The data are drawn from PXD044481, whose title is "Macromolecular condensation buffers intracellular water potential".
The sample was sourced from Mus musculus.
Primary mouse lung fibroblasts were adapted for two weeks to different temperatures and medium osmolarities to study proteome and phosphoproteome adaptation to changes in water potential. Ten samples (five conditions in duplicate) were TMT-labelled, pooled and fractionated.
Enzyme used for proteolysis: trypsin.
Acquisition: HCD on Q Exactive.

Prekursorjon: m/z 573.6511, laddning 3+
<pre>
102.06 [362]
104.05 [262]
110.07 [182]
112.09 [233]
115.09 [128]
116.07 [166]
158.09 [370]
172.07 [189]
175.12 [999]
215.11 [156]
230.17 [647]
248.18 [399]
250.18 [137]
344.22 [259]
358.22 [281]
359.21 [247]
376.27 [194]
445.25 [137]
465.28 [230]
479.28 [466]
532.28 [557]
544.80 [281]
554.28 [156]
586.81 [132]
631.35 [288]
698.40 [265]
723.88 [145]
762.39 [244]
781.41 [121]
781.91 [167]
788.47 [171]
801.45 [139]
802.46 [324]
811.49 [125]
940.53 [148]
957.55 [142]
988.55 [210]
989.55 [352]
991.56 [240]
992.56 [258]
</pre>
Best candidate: (tmt)-LRSELEMVSGNVR
ID confidence: 0.99
PTMs: a TMT 6/10/11-plex tag on the N-terminus
Molecular formula: C69[13C]4H128N21[15N]O23S
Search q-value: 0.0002
From protein: Target of Myb1 membrane trafficking protein (Tom1, O88746)
Organism: Mus musculus
Identified fragments:
175.12,y1
230.17,intact tag
532.28,y5
479.28,b6++
158.09,y1-NH3
102.06,imm(E)
631.35,y6
544.80,b7++
358.22,b4++
698.40,b4-NH3
104.05,imm(M)
762.39,y7
112.09,imm(R-NH3)
172.07,int. GN
940.53,b6-NH3
957.55,b6
250.18,b2++
445.25,y4
811.49,b5-NH3